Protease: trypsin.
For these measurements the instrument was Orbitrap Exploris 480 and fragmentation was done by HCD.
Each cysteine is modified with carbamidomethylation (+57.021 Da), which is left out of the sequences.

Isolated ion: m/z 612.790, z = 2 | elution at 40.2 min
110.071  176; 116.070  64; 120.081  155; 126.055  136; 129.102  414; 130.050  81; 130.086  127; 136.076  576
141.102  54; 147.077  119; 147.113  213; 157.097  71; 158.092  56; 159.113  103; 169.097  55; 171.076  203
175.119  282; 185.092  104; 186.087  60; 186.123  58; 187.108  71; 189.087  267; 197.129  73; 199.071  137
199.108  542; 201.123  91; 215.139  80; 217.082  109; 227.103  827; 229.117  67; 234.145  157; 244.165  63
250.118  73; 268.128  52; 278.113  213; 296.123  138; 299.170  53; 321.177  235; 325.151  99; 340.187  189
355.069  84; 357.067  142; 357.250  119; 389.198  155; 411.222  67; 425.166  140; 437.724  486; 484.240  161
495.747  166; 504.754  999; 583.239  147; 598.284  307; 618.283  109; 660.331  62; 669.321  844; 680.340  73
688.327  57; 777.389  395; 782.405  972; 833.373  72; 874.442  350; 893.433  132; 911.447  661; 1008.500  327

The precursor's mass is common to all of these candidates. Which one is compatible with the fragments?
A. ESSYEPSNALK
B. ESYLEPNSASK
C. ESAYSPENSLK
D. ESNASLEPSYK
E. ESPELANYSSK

Option E: ESPELANYSSK. Matched ions (b and y): 4 for A, 6 for B, 4 for C, 4 for D and 11 for E.

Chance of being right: 99%
Assigned peaks: 129.102 (y1-H2O) | 130.086 (y1-NH3) | 136.076 (imm Y) | 147.113 (y1) | 157.097 (internal SP-CO) | 158.092 (internal AN-CO) | 185.092 (internal SP) | 186.087 (internal AN) | 189.087 (a2) | 199.071 (b2-H2O) | 199.108 (internal PE-CO) | 217.082 (b2) | 227.103 (internal PE) | 234.145 (y2) | 250.118 (internal NY-CO) | 278.113 (internal NY) | 296.123 (b3-H2O) | 299.170 (internal LAN) | 321.177 (y3) | 340.187 (internal PEL) | 411.222 (internal PELA) | 425.166 (b4-H2O) | 484.240 (y4) | 495.747 (y9-H2O++) | 504.754 (y9++) | 598.284 (y5) | 669.321 (y6) | 688.327 (internal PELANY) | 782.405 (y7) | 893.433 (y8-H2O) | 911.447 (y8) | 1008.500 (y9)